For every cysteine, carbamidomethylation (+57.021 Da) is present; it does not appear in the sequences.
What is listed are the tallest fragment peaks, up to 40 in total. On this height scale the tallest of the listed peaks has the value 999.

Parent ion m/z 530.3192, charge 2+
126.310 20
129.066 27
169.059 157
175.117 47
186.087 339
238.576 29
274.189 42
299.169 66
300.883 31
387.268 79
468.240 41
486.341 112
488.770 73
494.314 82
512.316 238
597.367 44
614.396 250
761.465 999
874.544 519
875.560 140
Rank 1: GQIFQVLVR
Confidence in the match: near certain, 99%
Alternative assignments: none
PTMs: none; Formula: C49H82N14O12; Theoretical neutral mass: 1058.6237 Da; Mass error: +0.2 ppm; Backbone bonds with an ion: 7 of 8; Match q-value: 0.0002; Source protein: GH08677p (nmd, Q9VL02); Position in protein: 14-22; Observed mass: 1058.624 Da
Peak labels: 169.059 -> b2-NH3; 175.117 -> y1; 186.087 -> b2; 274.189 -> y2; 299.169 -> b3; 387.268 -> y3; 486.341 -> y4; 597.367 -> y5-NH3; 614.396 -> y5; 761.465 -> y6; 874.544 -> y7

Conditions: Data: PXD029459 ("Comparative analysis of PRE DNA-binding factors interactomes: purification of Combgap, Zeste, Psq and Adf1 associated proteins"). This one is from Drosophila melanogaster. Conditions of this sample: strain: S2 cells; material: nuclear extract; extract: immunoprecipitation eluate. Digestion was done with trypsin. Acquisition was done on Orbitrap Fusion Lumos.